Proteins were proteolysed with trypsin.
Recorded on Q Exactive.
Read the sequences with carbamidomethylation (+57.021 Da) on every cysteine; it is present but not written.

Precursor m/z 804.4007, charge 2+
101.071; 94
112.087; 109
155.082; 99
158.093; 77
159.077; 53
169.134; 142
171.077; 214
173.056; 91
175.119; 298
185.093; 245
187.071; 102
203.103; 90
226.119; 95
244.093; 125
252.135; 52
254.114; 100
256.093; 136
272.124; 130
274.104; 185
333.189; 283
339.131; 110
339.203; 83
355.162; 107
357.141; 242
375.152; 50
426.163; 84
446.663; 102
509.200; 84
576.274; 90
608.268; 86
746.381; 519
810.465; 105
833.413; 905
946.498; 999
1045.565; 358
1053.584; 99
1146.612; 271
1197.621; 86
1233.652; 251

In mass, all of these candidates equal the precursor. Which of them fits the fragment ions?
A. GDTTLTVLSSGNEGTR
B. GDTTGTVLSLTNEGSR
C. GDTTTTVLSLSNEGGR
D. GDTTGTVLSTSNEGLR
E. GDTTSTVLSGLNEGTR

Answer: E
b and y ions that find a matching peak: 7 for A, 5 for B, 5 for C, 5 for D and 12 for E.

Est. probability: 99%
Fragment assignments:
175.119: y1 +R
333.189: y3 +GT
576.274: y5 +NE
746.381: y7 +GL
833.413: y8 +S
946.498: y9 +L
1045.565: y10 +V
1146.612: y11 +T
1233.652: y12 +S
173.056: b2 +GD
274.104: b3 +T
375.152: b4 +T
158.093: y1-NH3
256.093: b3-H2O
357.141: b4-H2O
159.077: int. GT
185.093: int. TT-H2O
187.071: int. EG
203.103: int. TT
244.093: int. NE
112.087: Imm-R-NH3